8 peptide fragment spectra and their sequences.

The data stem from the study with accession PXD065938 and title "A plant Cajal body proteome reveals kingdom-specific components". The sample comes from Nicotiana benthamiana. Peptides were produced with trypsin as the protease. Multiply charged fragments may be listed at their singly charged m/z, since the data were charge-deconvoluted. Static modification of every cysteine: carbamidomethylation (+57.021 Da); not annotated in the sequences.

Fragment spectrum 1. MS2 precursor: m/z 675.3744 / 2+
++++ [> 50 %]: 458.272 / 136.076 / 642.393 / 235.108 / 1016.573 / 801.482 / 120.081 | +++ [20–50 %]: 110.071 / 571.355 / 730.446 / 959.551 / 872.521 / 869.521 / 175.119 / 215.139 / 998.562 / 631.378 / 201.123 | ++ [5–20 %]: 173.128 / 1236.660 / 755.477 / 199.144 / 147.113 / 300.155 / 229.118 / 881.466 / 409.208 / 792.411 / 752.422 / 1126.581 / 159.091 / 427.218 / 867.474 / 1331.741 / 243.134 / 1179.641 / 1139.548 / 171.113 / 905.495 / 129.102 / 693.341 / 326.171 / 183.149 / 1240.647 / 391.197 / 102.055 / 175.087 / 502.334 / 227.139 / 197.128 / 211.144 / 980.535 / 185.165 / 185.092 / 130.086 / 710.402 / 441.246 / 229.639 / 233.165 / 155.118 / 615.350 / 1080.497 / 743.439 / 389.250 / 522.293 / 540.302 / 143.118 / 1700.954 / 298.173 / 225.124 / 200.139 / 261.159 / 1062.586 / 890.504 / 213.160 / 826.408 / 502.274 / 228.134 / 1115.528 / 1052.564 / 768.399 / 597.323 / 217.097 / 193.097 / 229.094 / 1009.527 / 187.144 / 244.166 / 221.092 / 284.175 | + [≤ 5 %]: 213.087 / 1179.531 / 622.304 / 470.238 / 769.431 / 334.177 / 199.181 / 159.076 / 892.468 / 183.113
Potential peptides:
1) LGYGSAAVELLTR, confident, 99%
Chemical formula: C60H100N16O19
Calculated monoisotopic mass: 1348.7351 Da
Error: -0.6 ppm
Explained intensity: 32%
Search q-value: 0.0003
Peak identities: 136.076 [immonium Y], 1016.573 [y10], 801.482 [y7], 730.446 [y6], 959.551 [y9], 872.521 [y8], 175.119 [y1], 998.562 [y10-H2O], 631.378 [y5], 1236.660 [y12], 300.155 [internal-AVE], 1179.641 [y11], 171.113 [b2], 391.197 [b4], 102.055 [immonium E], 502.334 [y4], 389.250 [y3], 143.118 [a2], 334.177 [b3]

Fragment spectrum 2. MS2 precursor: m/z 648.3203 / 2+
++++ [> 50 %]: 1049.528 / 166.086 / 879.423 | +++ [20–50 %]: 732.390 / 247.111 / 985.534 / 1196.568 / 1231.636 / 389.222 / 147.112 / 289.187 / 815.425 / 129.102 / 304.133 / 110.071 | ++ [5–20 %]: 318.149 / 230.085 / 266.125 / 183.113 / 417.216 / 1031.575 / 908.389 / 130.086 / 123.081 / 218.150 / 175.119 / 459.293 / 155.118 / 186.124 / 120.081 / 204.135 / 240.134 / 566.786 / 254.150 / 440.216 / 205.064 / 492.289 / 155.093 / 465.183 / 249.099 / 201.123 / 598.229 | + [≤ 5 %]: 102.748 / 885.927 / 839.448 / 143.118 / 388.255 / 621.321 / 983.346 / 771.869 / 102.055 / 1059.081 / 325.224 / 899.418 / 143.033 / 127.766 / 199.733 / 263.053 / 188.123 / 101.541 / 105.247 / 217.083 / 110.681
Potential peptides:
1) VM[Oxidation]GIM[Oxidation]GSEAVAAK, confident, 99%
Chemical formula: C53H94N14O19S2
Calculated monoisotopic mass: 1294.6261 Da
Error: -0.0 ppm
Explained intensity: 65%
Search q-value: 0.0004
Peak identities: 1049.528 [y11], 879.423 [y9], 732.390 [y8], 247.111 [b2], 985.534 [y11-CH4SO], 1196.568 [y12], 389.222 [a4], 147.112 [y1], 289.187 [y3], 815.425 [y9-CH4SO], 129.102 [y1-H2O], 304.133 [b3], 318.149 [internal-M[Oxidation]GI], 183.113 [b2-CH4SO], 417.216 [b4], 908.389 [b9], 130.086 [y1-NH3], 218.150 [y2], 459.293 [y5], 240.134 [b3-CH4SO], 440.216 [y9++], 205.064 [internal-M[Oxidation]G], 465.183 [internal-M[Oxidation]GIM[Oxidation]], 201.123 [y2-NH3], 388.255 [y4], 102.055 [immonium E], 217.083 [internal-SE]

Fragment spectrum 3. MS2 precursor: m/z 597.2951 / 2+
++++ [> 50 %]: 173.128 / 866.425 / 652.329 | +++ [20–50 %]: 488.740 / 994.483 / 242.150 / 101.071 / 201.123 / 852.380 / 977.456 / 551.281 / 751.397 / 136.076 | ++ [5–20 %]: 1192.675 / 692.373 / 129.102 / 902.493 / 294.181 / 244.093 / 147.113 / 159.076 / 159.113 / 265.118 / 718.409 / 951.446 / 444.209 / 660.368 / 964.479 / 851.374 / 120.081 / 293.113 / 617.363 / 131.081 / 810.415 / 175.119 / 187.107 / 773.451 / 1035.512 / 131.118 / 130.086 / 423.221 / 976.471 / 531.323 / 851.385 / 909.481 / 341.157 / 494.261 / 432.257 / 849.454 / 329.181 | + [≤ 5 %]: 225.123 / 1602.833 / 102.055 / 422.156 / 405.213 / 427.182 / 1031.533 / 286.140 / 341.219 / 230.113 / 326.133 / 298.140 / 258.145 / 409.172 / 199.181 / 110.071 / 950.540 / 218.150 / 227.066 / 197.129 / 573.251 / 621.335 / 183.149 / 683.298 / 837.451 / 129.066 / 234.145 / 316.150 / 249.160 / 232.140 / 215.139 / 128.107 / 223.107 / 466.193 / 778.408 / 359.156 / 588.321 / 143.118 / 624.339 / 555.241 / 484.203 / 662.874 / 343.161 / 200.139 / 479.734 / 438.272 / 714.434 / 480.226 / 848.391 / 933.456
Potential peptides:
1) SAADMTTVLER, fairly confident, 90%
Chemical formula: C48H84N14O19S
Calculated monoisotopic mass: 1192.5758 Da
Error: -0.1 ppm
Explained intensity: 8%
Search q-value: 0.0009
Peak identities: 159.076 [b2], 718.409 [y6], 964.479 [y8], 617.363 [y5], 131.081 [a2], 175.119 [y1], 1035.512 [y9], 849.454 [y7], 102.055 [immonium E], 230.113 [b3]

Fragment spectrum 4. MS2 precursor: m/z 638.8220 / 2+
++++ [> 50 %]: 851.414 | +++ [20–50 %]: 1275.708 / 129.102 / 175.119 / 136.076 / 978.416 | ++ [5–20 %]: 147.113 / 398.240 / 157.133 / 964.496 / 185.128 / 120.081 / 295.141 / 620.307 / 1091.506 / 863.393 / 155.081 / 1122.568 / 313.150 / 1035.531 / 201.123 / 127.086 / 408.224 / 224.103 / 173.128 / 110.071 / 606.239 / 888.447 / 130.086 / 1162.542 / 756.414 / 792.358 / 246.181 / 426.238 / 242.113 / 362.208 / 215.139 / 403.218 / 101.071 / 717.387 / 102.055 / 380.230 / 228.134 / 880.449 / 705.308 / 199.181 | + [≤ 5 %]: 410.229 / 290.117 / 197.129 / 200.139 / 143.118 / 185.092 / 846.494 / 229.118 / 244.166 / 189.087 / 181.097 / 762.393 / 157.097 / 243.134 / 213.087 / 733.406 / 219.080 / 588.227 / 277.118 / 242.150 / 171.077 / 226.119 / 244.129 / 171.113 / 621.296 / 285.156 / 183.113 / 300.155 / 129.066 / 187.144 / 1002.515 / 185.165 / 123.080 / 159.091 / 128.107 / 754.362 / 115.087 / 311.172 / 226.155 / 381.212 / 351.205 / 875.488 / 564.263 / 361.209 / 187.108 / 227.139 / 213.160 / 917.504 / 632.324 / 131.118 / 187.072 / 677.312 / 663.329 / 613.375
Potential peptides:
1) GPSALPYTEDVK, confident, 99%
Chemical formula: C57H89N13O20
Calculated monoisotopic mass: 1275.6347 Da
Error: -4.1 ppm
Explained intensity: 44%
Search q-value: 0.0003
Peak identities: 851.414 [y7], 129.102 [y1-H2O], 136.076 [immonium Y], 147.113 [y1], 398.240 [a5], 964.496 [y8], 295.141 [b4-H2O], 155.081 [b2], 1122.568 [y10], 313.150 [b4], 1035.531 [y9], 127.086 [a2], 408.224 [b5-H2O], 224.103 [b3-H2O], 606.239 [internal-PYTED], 130.086 [y1-NH3], 246.181 [y2], 426.238 [b5], 242.113 [b3], 102.055 [immonium E], 705.308 [internal-PYTEDV], 285.156 [a4], 754.362 [y6], 361.209 [y3]

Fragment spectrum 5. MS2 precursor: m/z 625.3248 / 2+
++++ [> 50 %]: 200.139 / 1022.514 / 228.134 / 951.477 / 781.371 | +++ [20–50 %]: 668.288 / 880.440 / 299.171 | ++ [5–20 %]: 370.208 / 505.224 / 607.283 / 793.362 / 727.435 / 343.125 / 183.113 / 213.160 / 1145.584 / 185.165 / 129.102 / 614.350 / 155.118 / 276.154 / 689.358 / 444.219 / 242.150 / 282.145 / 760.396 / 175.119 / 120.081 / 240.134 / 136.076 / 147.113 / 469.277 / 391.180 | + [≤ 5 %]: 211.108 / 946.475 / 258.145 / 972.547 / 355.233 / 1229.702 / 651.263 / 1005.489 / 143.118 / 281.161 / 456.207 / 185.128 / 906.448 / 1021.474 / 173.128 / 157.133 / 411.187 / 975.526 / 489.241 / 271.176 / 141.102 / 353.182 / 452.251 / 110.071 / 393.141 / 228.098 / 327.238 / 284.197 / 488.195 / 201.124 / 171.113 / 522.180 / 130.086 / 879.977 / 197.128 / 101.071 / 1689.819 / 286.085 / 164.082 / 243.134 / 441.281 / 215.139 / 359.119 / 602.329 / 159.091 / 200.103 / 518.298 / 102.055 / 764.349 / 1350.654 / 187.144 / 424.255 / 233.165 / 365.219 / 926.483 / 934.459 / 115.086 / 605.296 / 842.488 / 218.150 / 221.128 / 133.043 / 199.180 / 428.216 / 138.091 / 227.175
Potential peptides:
1) NLAAVIYNDEK, confident, 99%
Chemical formula: C55H88N14O19
Calculated monoisotopic mass: 1248.6350 Da
Error: +0.0 ppm
Explained intensity: 75%
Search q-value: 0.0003
Peak identities: 200.139 [a2], 1022.514 [y9], 228.134 [b2], 951.477 [y8], 781.371 [y6], 668.288 [y5], 880.440 [y7], 299.171 [b3], 370.208 [b4], 505.224 [y4], 213.160 [internal-VI], 185.165 [internal-VI-CO], 129.102 [y1-H2O], 276.154 [y2], 242.150 [internal-AAV], 282.145 [b3-NH3], 136.076 [immonium Y], 147.113 [y1], 469.277 [b5], 391.180 [y3], 211.108 [b2-NH3], 258.145 [y2-H2O], 355.233 [internal-LAAV], 651.263 [y5-NH3], 1005.489 [y9-NH3], 143.118 [internal-AV-CO], 281.161 [b3-H2O], 185.128 [internal-LA], 157.133 [internal-LA-CO], 271.176 [a3], 353.182 [b4-NH3], 452.251 [b5-NH3], 393.141 [internal-YND], 284.197 [internal-AVI], 488.195 [y4-NH3], 171.113 [internal-AV], 522.180 [internal-YNDE], 130.086 [y1-NH3], 441.281 [a5], 359.119 [internal-NDE], 102.055 [immonium E], 764.349 [y6-NH3], 934.459 [y8-NH3]

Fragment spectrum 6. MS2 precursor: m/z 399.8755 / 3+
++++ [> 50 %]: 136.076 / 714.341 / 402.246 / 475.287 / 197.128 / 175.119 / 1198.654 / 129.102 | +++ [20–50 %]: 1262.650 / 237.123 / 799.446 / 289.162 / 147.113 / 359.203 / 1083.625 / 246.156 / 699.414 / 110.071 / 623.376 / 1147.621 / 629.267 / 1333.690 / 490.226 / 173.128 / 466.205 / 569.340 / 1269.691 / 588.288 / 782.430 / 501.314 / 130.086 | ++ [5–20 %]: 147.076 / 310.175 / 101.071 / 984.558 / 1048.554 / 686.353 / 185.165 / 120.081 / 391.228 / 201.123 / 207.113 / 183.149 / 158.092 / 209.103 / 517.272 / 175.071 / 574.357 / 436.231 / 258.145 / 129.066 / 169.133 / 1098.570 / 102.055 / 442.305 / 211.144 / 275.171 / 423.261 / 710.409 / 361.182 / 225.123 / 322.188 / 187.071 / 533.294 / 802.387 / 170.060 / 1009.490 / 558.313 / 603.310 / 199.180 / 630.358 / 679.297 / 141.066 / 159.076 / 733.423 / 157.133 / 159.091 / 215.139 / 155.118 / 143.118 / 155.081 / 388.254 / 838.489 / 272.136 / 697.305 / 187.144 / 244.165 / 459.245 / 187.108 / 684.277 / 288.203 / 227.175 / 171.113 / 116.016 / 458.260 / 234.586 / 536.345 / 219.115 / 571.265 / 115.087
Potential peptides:
1) AHLNCTVIGGR, confident, 99%
Chemical formula: C49H84N18O15S
Calculated monoisotopic mass: 1196.6084 Da
Error: -3.1 ppm
Explained intensity: 15%
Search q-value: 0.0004
Peak identities: 402.246 [y4], 175.119 [y1], 289.162 [y3], 110.071 [immonium H], 501.314 [y5], 158.092 [y1-NH3], 209.103 [b2], 436.231 [b4], 322.188 [b3], 679.297 [b6-H2O], 272.136 [y3-NH3], 697.305 [b6]

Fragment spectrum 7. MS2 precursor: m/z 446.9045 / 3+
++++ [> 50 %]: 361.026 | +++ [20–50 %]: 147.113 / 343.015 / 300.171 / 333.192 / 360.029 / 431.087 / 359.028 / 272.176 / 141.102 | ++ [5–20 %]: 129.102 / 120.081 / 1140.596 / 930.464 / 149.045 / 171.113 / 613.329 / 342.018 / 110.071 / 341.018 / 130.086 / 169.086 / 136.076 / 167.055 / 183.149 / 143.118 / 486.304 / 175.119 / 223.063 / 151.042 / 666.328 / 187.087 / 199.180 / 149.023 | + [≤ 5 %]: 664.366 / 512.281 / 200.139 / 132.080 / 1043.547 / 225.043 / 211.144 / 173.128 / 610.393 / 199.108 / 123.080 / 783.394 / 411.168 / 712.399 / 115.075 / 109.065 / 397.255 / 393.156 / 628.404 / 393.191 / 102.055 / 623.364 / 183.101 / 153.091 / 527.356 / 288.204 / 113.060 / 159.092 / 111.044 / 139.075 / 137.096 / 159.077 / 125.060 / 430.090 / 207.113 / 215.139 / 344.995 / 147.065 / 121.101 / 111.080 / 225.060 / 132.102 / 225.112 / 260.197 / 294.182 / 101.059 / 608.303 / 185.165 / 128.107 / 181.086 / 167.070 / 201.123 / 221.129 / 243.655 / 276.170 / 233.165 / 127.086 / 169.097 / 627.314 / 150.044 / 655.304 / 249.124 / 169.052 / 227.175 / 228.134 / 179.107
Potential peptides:
1) TPPIFCHPTLR, fairly confident, 90%
Chemical formula: C61H95N17O15S
Calculated monoisotopic mass: 1337.6914 Da
Error: +0.2 ppm
Explained intensity: 13%
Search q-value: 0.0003
Peak identities: 120.081 [immonium F], 1140.596 [y9], 930.464 [y7], 171.113 [a2], 110.071 [immonium H], 486.304 [y4], 175.119 [y1], 1043.547 [y8], 199.108 [b2], 783.394 [y6], 623.364 [y5], 288.204 [y2], 243.655 [y4++]

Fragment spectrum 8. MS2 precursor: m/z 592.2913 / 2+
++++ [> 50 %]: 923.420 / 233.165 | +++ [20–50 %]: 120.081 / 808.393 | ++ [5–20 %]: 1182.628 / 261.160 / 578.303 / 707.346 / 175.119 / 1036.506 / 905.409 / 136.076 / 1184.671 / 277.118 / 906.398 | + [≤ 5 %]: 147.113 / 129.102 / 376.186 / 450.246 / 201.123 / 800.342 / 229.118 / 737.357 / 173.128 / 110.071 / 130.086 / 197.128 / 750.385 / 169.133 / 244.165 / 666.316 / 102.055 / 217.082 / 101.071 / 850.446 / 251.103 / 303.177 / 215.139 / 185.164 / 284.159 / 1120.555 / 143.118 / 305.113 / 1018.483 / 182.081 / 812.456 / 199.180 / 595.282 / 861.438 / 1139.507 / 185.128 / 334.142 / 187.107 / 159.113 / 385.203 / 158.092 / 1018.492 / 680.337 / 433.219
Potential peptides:
1) FIDTEQFQR, confident, 99%
Chemical formula: C53H78N14O17
Calculated monoisotopic mass: 1182.5669 Da
Error: +0.9 ppm
Explained intensity: 76%
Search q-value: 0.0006
Peak identities: 923.420 [y7], 233.165 [a2], 120.081 [immonium F], 808.393 [y6], 261.160 [b2], 578.303 [y4], 707.346 [y5], 175.119 [y1], 1036.506 [y8], 905.409 [y7-H2O], 906.398 [y7-NH3], 376.186 [b3], 450.246 [y3], 201.123 [internal-ID-CO], 229.118 [internal-ID], 102.055 [immonium E], 217.082 [internal-DT], 101.071 [immonium Q], 303.177 [y2], 158.092 [y1-NH3], 1018.492 [y8-H2O], 433.219 [y3-NH3]